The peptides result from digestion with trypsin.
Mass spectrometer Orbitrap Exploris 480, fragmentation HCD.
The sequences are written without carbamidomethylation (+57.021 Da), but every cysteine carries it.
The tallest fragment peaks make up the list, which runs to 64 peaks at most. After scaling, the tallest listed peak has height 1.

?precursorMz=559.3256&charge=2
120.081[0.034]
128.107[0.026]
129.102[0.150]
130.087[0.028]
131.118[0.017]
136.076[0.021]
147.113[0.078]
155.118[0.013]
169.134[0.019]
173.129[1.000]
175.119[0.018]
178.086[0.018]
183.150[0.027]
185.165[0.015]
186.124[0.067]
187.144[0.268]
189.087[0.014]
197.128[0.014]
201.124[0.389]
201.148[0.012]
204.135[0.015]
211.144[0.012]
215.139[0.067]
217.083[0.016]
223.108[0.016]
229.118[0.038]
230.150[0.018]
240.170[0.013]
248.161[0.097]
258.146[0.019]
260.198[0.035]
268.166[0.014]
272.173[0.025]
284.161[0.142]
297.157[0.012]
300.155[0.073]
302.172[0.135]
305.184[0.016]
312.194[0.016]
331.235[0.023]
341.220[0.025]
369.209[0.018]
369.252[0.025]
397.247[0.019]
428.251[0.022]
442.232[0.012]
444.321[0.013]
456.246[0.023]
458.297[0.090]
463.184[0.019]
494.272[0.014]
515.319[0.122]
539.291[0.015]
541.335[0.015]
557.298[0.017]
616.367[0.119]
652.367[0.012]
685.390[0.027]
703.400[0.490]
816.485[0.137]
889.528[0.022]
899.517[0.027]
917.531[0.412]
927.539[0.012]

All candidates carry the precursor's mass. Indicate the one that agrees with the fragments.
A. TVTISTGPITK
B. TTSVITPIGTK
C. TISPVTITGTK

TVTISTGPITK, candidate A.

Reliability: 99%
Peak assignments:
- 129.10: y1-H2O
- 130.09: y1-NH3
- 147.11: y1
- 173.13: a2
- 183.15: int PI-CO
- 187.14: int TI-CO
- 189.09: int ST
- 197.13: int TI-H2O
- 201.12: b2
- 211.14: int PI
- 215.14: int TI
- 230.15: y2-H2O
- 248.16: y2
- 268.17: int GPI
- 284.16: b3-H2O
- 302.17: b3
- 312.19: int PIT
- 397.25: b4-H2O
- 458.30: y4
- 515.32: y5
- 616.37: y6
- 685.39: y7-H2O
- 703.40: y7
- 816.49: y8
- 899.52: y9-H2O
- 917.53: y9